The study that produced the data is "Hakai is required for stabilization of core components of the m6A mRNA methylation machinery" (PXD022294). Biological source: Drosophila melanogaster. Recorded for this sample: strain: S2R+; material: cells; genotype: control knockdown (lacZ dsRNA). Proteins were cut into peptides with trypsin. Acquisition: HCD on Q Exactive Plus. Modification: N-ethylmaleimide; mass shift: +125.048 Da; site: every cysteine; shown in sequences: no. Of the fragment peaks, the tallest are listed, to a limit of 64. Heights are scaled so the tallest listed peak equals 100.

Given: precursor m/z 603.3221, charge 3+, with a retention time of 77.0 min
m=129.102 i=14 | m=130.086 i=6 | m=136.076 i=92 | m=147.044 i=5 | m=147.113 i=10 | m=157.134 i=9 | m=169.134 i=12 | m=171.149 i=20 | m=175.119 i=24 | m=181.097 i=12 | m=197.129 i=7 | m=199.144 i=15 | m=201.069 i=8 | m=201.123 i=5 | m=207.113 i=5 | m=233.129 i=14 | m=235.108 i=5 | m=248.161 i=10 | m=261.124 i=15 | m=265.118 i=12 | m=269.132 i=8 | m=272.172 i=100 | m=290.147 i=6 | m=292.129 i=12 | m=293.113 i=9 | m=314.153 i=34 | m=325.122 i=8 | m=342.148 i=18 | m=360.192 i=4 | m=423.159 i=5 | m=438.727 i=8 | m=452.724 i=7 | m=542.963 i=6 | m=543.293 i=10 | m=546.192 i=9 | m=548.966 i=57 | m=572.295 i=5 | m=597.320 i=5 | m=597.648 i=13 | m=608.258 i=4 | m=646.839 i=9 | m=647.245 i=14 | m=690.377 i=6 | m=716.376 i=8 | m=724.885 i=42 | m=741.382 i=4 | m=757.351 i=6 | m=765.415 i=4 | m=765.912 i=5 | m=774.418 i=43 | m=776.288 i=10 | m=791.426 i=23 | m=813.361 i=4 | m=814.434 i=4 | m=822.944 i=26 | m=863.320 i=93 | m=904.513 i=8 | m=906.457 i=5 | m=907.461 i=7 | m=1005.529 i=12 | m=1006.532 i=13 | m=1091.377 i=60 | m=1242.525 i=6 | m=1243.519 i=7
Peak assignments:
147.113  y1 +K
248.161  y2 +T
690.377  y6
791.426  y7 +T
904.513  y8 +L
646.839  y11^2+ +HNH
724.885  y13^2+ +GV
774.418  y14^2+ +V
822.944  y15^2+ +P
548.966  y15^3+
261.124  b2 +YP
360.192  b3 +V
452.724  b8^2+
129.102  y1-18
130.086  y1-17
716.376  y13-17^2+
765.415  y14-18^2+
765.912  y14-17^2+
814.434  y15-17^2+
233.129  a2
597.320  precursor-18^3+
597.648  precursor-17^3+
136.076  immonium Y
Best match: YPVGVHNHLTQNSLTK
P(correct): 0.99
Modified residues: none; Chemical formula: C80H126N24O24; Monoisotopic mass: 1806.9377 Da; Matched intensity: 41%; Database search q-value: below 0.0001; Neutral mass: 1806.944 Da; Stretches of unproven order: G4-V5, H6-H8, Q11-L14